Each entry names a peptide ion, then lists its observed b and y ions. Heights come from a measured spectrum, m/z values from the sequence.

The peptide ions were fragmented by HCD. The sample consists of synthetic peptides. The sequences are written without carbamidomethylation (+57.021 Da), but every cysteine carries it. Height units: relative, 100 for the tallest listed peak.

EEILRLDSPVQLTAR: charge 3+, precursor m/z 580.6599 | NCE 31
174.106/1 y3 2+
175.119/7 y1
230.648/2 y4 2+
246.156/7 y2
259.092/14 b2
294.677/4 y5 2+
344.211/1 y6 2+
347.204/31 y3
372.177/2 b3
377.727/1 b6 2+
392.737/22 y7 2+
435.240/1 b7 2+
436.253/4 y8 2+
460.288/54 y4
478.756/3 b8 2+
485.261/1 b4
527.282/5 b9 2+
576.817/1 b10 2+
588.346/100 y5
628.359/8 y11 2+
640.846/1 b11 2+
641.362/2 b5
684.902/16 y12 2+
687.415/15 y6
697.388/1 b12 2+
741.444/27 y13 2+
754.446/1 b6
784.468/9 y7
805.965/3 y14 2+
869.473/4 b7
871.500/4 y8
956.505/13 b8
986.527/1 y9
1099.611/1 y10
1152.626/4 b10
1280.684/1 b11

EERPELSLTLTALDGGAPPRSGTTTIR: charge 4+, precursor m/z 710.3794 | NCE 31
175.119/12 y1
421.206/2 b7 2+
477.748/3 b8 2+
528.272/19 b9 2+
543.307/24 y10 2+
578.825/3 y11 2+
584.814/3 b10 2+
607.336/14 y12 2+
635.338/10 b11 2+
635.847/92 y13 2+
641.289/3 b5
670.856/3 b12 2+
693.360/100 y14 2+
727.398/2 b13 2+
749.902/72 y15 2+
754.373/7 b6
776.424/5 y23 3+
785.421/48 y16 2+
835.945/54 y17 2+
841.405/14 b7
892.487/14 y18 2+
943.010/6 y19 2+
954.489/15 b8
1055.537/17 b9
1168.621/5 b10
1340.706/4 b12

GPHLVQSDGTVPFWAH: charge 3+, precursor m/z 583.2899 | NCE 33
155.081/1 b2
156.077/54 y1
227.114/34 y2
252.650/1 b5 2+
292.140/14 b3
316.679/1 b6 2+
329.161/68 y5 2+
360.195/1 b7 2+
378.695/3 y6 2+
405.224/19 b4
413.193/34 y3
417.709/5 b8 2+
496.743/5 b10 2+
504.293/25 b5
560.262/21 y4
632.352/15 b6
657.314/100 y5
719.383/6 b7
756.383/6 y6
834.410/8 b8
857.430/1 y7
891.432/9 b9
914.452/2 y8
992.480/21 b10
1029.479/1 y9
1091.548/5 b11
1116.511/1 y10

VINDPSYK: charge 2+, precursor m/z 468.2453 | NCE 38
147.113/9 y1
213.160/11 b2
247.634/1 y4 2+
310.176/28 y2
327.203/1 b3
362.169/1 y6 2+
397.208/17 y3
494.261/100 y4
609.288/5 y5
723.331/19 y6
836.415/7 y7

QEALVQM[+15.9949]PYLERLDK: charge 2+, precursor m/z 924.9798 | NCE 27
147.113/14 y1
258.108/13 b2
262.140/10 y2
329.146/44 b3
442.230/19 b4
531.325/20 y4
541.298/20 b5
654.834/10 y10 2+
796.429/36 y13 2+
860.951/14 y14 2+
1033.568/100 y8
1180.603/34 y9
1308.662/55 y10
1407.730/19 y11

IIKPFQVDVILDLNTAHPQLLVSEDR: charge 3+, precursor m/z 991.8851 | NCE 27
175.119/8 y1
227.175/10 b2
290.146/6 y2
355.270/6 b3
452.323/3 b4
506.221/6 y4
528.788/3 y9 2+
597.317/6 y10 2+
599.392/1 b5
605.289/3 y5
632.836/1 y11 2+
683.360/2 y12 2+
718.373/4 y6
727.450/3 b6
740.381/3 y13 2+
796.923/11 y14 2+
826.519/4 b7
831.457/2 y7
854.437/3 y15 2+
910.979/8 y16 2+
941.545/2 b8
959.543/10 b17 2+
967.521/7 y17 2+
1017.055/8 y18 2+
1040.614/2 b9
1056.568/49 y9
1074.568/15 y19 2+
1124.103/15 y20 2+
1188.132/7 y21 2+
1193.627/10 y10
1261.666/5 y22 2+
1264.664/5 y11
1266.782/1 b11
1310.193/100 y23 2+
1342.755/1 b24 2+
1365.712/5 y12
1374.240/6 y24 2+
1381.809/2 b12
1400.268/2 b25 2+
1479.755/4 y13
1592.839/3 y14
1781.021/1 b16
1820.950/2 y16
1918.080/1 b17

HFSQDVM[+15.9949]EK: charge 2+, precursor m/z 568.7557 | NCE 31
147.113/12 y1
276.155/8 y2
285.135/100 b2
372.167/7 b3
423.191/14 y3
522.259/20 y4
615.252/26 b5
637.286/7 y5
714.321/14 b6
765.345/9 y6
852.377/69 y7
861.356/7 b7
990.399/6 b8
999.445/47 y8

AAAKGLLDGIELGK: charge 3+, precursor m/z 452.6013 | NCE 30
143.081/47 b2
147.113/21 y1
204.134/69 y2
214.119/3 b3
280.176/3 y5 2+
317.218/60 y3
342.214/5 b4
370.719/2 b8 2+
399.229/13 b9 2+
399.235/13 b5
446.261/100 y4
512.319/94 b6
559.345/17 y5
571.843/20 y11 2+
607.361/30 y12 2+
616.366/70 y6
625.403/17 b7
642.880/16 y13 2+
731.393/89 y7
740.430/3 b8
797.452/26 b9
844.477/18 y8
910.536/2 b10
957.562/2 y9
1014.583/32 y10
1039.578/2 b11

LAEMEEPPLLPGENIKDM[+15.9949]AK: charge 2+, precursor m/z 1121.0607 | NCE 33
185.128/17 b2
314.171/35 b3
365.185/4 y3
445.212/9 b4
480.212/2 y4
574.254/14 b5
608.307/7 y5
703.297/12 b6
721.390/9 y13 2+
721.391/9 y6
769.916/100 y14 2+
800.349/4 b7
835.434/9 y7
1010.486/11 b9
1021.498/3 y9
1118.551/96 y10
1123.570/13 b10
1231.635/14 y11
1344.719/7 y12
1441.772/11 y13
1538.825/35 y14

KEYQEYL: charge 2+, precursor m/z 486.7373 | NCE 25
132.102/59 y1
258.145/2 b2
275.137/2 b4 2+
295.165/36 y2
339.658/13 b5 2+
421.208/5 b3
424.208/3 y3
549.267/11 b4
552.266/2 y4
678.309/100 b5
715.330/1 y5
841.373/66 b6

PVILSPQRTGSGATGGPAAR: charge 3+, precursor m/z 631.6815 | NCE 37
175.119/15 y1
197.128/75 b2
246.156/2 y2
310.213/21 b3
414.246/2 y4
423.297/3 b4
471.267/2 y5
528.289/7 y6
579.802/2 y13 2+
629.337/5 y7
692.358/50 y15 2+
735.874/66 y16 2+
757.395/4 y9
792.416/72 y17 2+
844.427/2 y10
848.958/100 y18 2+
898.492/27 y19 2+
901.449/7 y11
1002.496/8 y12

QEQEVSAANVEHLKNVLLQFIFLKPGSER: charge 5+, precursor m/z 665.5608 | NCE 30
175.119/10 y1
225.126/3 y6 3+
258.108/53 b2
273.138/30 y5 2+
337.185/9 y6 2+
386.167/9 b3
393.727/3 y7 2+
448.215/5 y4
467.261/24 y8 2+
478.942/5 y12 3+
515.210/18 b4
516.636/2 y13 3+
523.803/26 y9 2+
545.268/100 y5
592.967/3 b16 3+
597.338/44 y10 2+
614.278/7 b5
661.367/65 y11 2+
668.066/4 y17 3+
673.363/22 y6
701.310/6 b6
713.753/14 y18 3+
717.909/85 y12 2+
756.767/23 y19 3+
760.066/6 b20 3+
774.451/33 y13 2+
786.447/16 y7
789.790/14 y20 3+
823.985/7 y14 2+
827.804/42 y21 3+
839.413/4 b15 2+
851.483/50 y22 3+
875.162/30 y23 3+
881.007/11 y15 2+
884.478/6 b23 3+
904.173/46 y24 3+
933.515/18 y8
937.196/5 y25 3+
1046.599/4 y9
1193.668/4 y10